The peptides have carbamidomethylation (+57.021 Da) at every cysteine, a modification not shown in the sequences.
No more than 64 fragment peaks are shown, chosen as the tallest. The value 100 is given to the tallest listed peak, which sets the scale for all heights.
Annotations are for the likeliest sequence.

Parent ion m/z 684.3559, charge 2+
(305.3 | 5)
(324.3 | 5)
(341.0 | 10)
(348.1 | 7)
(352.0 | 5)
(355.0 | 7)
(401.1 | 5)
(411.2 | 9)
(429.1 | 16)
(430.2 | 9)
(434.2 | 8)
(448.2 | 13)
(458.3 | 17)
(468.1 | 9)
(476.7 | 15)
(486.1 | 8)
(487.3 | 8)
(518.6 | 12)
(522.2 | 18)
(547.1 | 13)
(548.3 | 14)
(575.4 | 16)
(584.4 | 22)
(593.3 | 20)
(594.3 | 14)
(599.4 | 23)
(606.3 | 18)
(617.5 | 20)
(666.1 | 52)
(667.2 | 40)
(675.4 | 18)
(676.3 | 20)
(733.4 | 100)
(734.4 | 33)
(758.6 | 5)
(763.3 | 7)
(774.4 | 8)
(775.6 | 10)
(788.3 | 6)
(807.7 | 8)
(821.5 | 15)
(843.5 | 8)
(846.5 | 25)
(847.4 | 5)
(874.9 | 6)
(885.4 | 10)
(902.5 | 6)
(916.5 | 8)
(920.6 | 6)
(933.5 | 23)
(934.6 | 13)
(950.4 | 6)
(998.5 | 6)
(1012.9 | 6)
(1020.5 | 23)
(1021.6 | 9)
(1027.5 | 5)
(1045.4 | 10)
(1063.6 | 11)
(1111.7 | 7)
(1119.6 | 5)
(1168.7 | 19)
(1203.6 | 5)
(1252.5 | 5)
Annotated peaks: 305.3 = y3 +SAK, 448.2 = y4 +E(me), 676.3 = y6 +EV, 733.4 = y7 +G, 846.5 = y8 +I, 933.5 = y9 +S, 1020.5 = y10 +S, 584.4 = y11^2 +F, 348.1 = b3 +SLF, 522.2 = b5 +SS, 821.5 = b8 +IGE, 920.6 = b9 +V, 1063.6 = b10 +E(me), 916.5 = y9-NH3, 902.5 = b9-H2O, 1203.6 = b12-H2O, 675.4 = precursor-H2O^2, 734.4 = y7 M+1, 847.4 = y8 M+1, 934.6 = y9 M+1, 1021.6 = y10 M+1
Call: SLFSSIGEVE(me)SAK
Conf.: probable
Alternatives: none in contention
Mods: methylation on E10; Chemical formula: C60H98N14O22; Calculated mass: 1366.6980 Da; Precursor mass error: -0.6 ppm; Cleavages seen: 9 of 12; Protein's organism: Homo sapiens; Precursor neutral mass: 1366.697 Da

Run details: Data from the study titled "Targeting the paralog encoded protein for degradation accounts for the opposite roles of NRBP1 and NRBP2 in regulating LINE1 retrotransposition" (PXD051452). Biological source: Homo sapiens. Experimental condition: strain: MCF-7; material: cells; extract: immunoprecipitate, in-gel trypsin digest. The proteins had been digested by trypsin. Expect fragment mass errors of up to 0.5 m/z.